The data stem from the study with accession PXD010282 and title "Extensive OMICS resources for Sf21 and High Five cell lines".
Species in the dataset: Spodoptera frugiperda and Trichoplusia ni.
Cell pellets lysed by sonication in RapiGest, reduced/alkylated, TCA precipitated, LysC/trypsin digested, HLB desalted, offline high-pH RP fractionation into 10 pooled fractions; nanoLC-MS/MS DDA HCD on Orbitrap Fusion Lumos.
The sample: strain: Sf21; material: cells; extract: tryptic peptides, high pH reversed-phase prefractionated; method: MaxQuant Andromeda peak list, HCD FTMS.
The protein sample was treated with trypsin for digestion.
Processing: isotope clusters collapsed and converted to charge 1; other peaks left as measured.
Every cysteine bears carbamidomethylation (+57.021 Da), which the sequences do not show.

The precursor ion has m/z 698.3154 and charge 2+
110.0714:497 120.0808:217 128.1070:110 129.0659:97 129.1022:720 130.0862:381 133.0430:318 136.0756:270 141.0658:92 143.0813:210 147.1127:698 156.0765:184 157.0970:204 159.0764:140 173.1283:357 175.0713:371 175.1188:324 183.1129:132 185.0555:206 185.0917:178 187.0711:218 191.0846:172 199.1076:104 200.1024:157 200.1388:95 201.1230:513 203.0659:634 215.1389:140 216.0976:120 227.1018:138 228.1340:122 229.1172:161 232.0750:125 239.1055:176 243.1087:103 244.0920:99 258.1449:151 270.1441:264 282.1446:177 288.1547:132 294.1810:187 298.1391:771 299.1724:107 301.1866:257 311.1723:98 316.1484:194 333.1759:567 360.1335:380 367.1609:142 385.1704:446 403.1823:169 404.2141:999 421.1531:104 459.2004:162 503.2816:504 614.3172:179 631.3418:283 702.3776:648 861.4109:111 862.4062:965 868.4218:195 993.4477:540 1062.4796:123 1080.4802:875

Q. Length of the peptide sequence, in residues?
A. 13 residues long.

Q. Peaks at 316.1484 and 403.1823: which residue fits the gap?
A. With a residue mass of 87.0320, serine (S) matches the gap of 87.0339.

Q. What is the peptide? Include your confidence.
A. DSLSMCAQVAGEK
Match confidence: near certain, 99%

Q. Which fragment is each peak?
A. 129.0659 int(AG), 129.1022 y1-H2O, 130.0862 y1-NH3, 133.0430 Imm-C(cam), 147.1127 y1, 159.0764 int(GE-CO), 173.1283 int(SL-CO), 175.0713 a2, 183.1129 int(SL-H2O), 185.0555 b2-H2O, 187.0711 int(GE), 200.1024 int(AQ), 200.1388 int(QV-CO), 201.1230 int(SL), 203.0659 b2, 228.1340 int(QV), 232.0750 int(CA), 258.1449 y2-H2O, 288.1547 a3, 298.1391 b3-H2O, 299.1724 int(AQV), 316.1484 b3, 333.1759 y3, 360.1335 int(CAQ), 385.1704 b4-H2O, 403.1823 b4, 404.2141 y4, 459.2004 int(CAQV), 503.2816 y5, 614.3172 y6-NH3, 631.3418 y6, 702.3776 y7, 862.4062 y8, 993.4477 y9, 1080.4802 y10

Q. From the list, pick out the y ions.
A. y1, y3, y4, y5, y6, y7, y8, y9 and y10.